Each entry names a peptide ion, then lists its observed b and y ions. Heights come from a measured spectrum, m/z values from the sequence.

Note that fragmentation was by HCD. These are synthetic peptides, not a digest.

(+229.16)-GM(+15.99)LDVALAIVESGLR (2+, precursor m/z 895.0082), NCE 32
432.257: 100 [y_4]
1127.678: 100 [y_11]
662.338: 75 [b_4]
175.119: 50 [y_1]
844.489: 50 [y_8]
1028.610: 50 [y_10]
761.406: 25 [b_5]
957.573: 25 [y_9]

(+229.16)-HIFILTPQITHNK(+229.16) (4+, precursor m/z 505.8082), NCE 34
533.814: 100 [y_7++]
627.382: 67 [b_3]
480.313: 62 [b_2]
367.229: 57 [b_1]
314.194: 44 [b_3++]
584.338: 34 [y_8++]
490.319: 26 [y_2]
376.276: 20 [y_1]
728.425: 20 [y_4]
370.736: 19 [b_4++]
740.466: 18 [b_4]
640.880: 15 [y_9++]
356.212: 14 [y_7+++]
421.258: 11 [y_5++]
364.716: 9 [y_4++]
240.660: 8 [b_2++]
485.288: 7 [y_6++]
841.509: 7 [y_5]
697.424: 5 [y_10++]
1066.621: 4 [y_7]
477.802: 3 [b_6++]
853.550: 3 [b_5]
184.118: 2 [b_1++]
389.894: 2 [y_8+++]
969.568: 1 [y_6]

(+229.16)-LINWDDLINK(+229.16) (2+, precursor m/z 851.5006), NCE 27
716.487: 100 [y_4]
986.514: 95 [b_6]
831.514: 88 [y_5]
343.254: 84 [b_1]
871.488: 83 [b_5]
456.338: 72 [b_2]
490.319: 59 [y_2]
376.276: 57 [y_1]
1246.663: 51 [y_8]
570.381: 39 [b_3]
1359.747: 37 [y_9]
946.541: 36 [y_6]
603.403: 28 [y_3]
1212.683: 24 [b_8]
1099.599: 22 [b_7]
756.461: 21 [b_4]
1132.620: 18 [y_7]
1326.725: 16 [b_9]

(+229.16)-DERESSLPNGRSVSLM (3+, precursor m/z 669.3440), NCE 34
345.197: 100 [b_1]
960.493: 73 [y_9]
831.417: 67 [y_15++]
523.769: 52 [b_7++]
467.227: 40 [b_6++]
150.058: 34 [y_1]
315.674: 26 [b_3++]
629.317: 19 [b_9++]
474.240: 17 [b_2]
863.440: 17 [y_8]
263.142: 16 [y_2]
657.828: 16 [b_10++]
380.195: 14 [b_4++]
749.397: 13 [y_7]
766.896: 11 [y_14++]
846.415: 10 [b_5]
423.711: 9 [b_5++]
480.750: 8 [y_9++]
572.296: 8 [b_8++]
1073.577: 8 [y_10]
1247.641: 7 [y_12]
1046.532: 6 [b_7]
1160.609: 6 [y_11]
350.174: 5 [y_3]
580.808: 5 [y_11++]
872.445: 5 [b_14++]
933.448: 5 [b_6]
1376.684: 3 [y_13]
828.929: 2 [b_13++]

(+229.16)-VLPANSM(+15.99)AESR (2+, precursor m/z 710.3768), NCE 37
329.239: 100 [b_1]
442.323: 78 [b_2]
262.151: 48 [y_2]
175.119: 18 [y_1]
978.431: 14 [y_9]
610.413: 13 [b_4]
724.456: 11 [b_5]
462.231: 8 [y_4]
811.488: 8 [b_6]
1091.515: 5 [y_10]
391.194: 3 [y_3]
489.719: 2 [y_9++]
539.375: 2 [b_3]
881.378: 2 [y_8]
1158.603: 2 [b_9]
696.298: 1 [y_6]
810.341: 1 [y_7]
958.523: 1 [b_7]
1245.635: 1 [b_10]

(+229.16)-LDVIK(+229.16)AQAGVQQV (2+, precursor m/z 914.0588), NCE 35
677.927: 100 [b_9++]
791.490: 77 [b_11++]
727.461: 67 [b_10++]
458.281: 61 [b_2]
613.897: 51 [b_7++]
649.416: 39 [b_8++]
855.519: 36 [b_12++]
557.350: 26 [b_3]
670.434: 22 [b_4]
343.254: 21 [b_1]
549.868: 15 [b_6++]
1027.692: 15 [b_5]
1226.787: 12 [b_7]
1098.729: 11 [b_6]
1354.846: 11 [b_9]
1157.684: 9 [y_9]
1297.824: 8 [b_8]
246.145: 7 [y_2]
1270.768: 6 [y_10]
1453.914: 6 [b_10]
374.203: 5 [y_3]
1369.836: 4 [y_11]
1484.863: 3 [y_12]
118.086: 2 [y_1]
1581.973: 2 [b_11]

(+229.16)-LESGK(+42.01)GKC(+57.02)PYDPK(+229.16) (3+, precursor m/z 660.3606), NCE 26
473.328: 100 [y_2]
848.472: 35 [y_5]
566.305: 32 [b_8++]
588.355: 29 [y_3]
753.877: 23 [b_11++]
424.739: 22 [y_5++]
754.392: 19 [y_11++]
486.290: 11 [b_7++]
696.363: 11 [b_10++]
504.755: 9 [y_6++]
1008.502: 7 [y_6]
1131.603: 7 [b_8]
376.276: 5 [y_1]
751.419: 5 [y_4]
971.572: 5 [b_7]
682.366: 4 [y_9++]
237.168: 3 [y_2++]
614.831: 2 [b_9++]

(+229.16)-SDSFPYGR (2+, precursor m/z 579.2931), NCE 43
432.229: 100 [b_2]
666.330: 100 [b_4]
519.261: 98 [b_3]
726.357: 79 [y_6]
175.119: 67 [y_1]
492.257: 42 [y_4]
639.325: 26 [y_5]
232.140: 16 [y_2]
317.202: 16 [b_1]
763.382: 6 [b_5]
841.384: 6 [y_7]
395.204: 5 [y_3]
926.446: 4 [b_6]

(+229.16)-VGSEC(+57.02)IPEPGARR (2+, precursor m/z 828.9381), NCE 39
175.119: 100 [y_1]
762.365: 51 [b_5]
556.331: 42 [y_5]
875.449: 34 [b_6]
329.239: 30 [b_1]
1101.545: 28 [b_8]
602.335: 24 [b_4]
741.882: 16 [b_12++]
782.427: 13 [y_7]
386.260: 12 [b_2]
1482.757: 10 [b_12]
473.292: 8 [b_3]
1328.638: 5 [y_12]
331.220: 3 [y_2]
972.502: 3 [b_7]
1055.542: 3 [y_9]
1326.656: 3 [b_11]
391.717: 2 [y_7++]
664.822: 2 [y_12++]
895.511: 1 [y_8]

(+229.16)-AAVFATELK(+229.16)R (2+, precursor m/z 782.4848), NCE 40
372.244: 100 [b_2]
301.207: 74 [b_1]
471.313: 63 [b_3]
175.119: 47 [y_1]
618.381: 31 [b_4]
645.461: 24 [y_3]
1093.657: 23 [y_7]
919.509: 21 [b_7]
689.418: 20 [b_5]
946.588: 18 [y_6]
1263.762: 15 [y_9]
790.466: 14 [b_6]
1192.725: 13 [y_8]
695.429: 12 [b_9++]
875.551: 11 [y_5]
1032.593: 10 [b_8]
532.377: 7 [y_2]
632.385: 4 [y_9++]
473.798: 2 [y_6++]
547.332: 2 [y_7++]
596.866: 2 [y_8++]

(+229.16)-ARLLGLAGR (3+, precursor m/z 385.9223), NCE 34
473.283: 100 [y_5]
229.158: 50 [b_2++]
303.178: 50 [y_3]
175.119: 27 [y_1]
427.295: 27 [b_6++]
462.813: 27 [b_7++]
491.324: 27 [b_8++]
586.367: 23 [y_6]
370.753: 18 [b_5++]
416.262: 18 [y_4]
232.140: 9 [y_2]
301.207: 9 [b_1]
699.451: 9 [y_7]
285.700: 5 [b_3++]